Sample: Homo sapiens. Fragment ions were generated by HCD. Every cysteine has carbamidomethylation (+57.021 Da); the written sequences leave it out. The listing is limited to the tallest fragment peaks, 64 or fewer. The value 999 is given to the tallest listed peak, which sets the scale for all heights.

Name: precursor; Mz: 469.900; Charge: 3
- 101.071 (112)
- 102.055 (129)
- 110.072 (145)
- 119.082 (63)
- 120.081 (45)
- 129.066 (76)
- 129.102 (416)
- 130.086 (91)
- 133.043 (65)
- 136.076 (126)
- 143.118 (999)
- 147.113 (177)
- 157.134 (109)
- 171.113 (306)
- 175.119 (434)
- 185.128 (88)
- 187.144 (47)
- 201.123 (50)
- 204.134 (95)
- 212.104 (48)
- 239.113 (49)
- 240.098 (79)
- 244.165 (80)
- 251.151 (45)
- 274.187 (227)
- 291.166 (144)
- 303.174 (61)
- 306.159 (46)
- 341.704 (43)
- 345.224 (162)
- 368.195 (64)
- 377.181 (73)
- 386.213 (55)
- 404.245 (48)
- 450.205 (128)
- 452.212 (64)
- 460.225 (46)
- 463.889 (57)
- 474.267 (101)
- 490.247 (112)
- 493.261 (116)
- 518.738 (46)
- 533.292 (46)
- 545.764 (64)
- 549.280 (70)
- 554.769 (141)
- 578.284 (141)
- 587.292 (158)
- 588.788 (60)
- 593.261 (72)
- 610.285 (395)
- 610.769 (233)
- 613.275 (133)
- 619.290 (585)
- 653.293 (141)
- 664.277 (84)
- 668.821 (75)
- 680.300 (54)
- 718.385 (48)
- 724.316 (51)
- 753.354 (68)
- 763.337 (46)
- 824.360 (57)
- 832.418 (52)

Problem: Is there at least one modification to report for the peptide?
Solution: Yes, modified as follows: oxidation on M5.

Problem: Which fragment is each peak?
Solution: 143.118 = a2, 619.290 = y11(2+), 129.102 = y1-H2O, 610.285 = y11-H2O(2+), 171.113 = b2, 147.113 = y1, 587.292 = y11-CH4SO(2+), 291.166 = y3, 554.769 = y10(2+), 102.055 = imm. E, 490.247 = y9(2+), 204.134 = y2, 130.086 = y1-NH3, 668.821 = y12(2+), 545.764 = y10-H2O(2+), 463.889 = p-H2O(3+), 201.123 = int. IS, 533.292 = y5

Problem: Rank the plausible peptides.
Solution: AVEEM(ox)NGKEISGK (99%)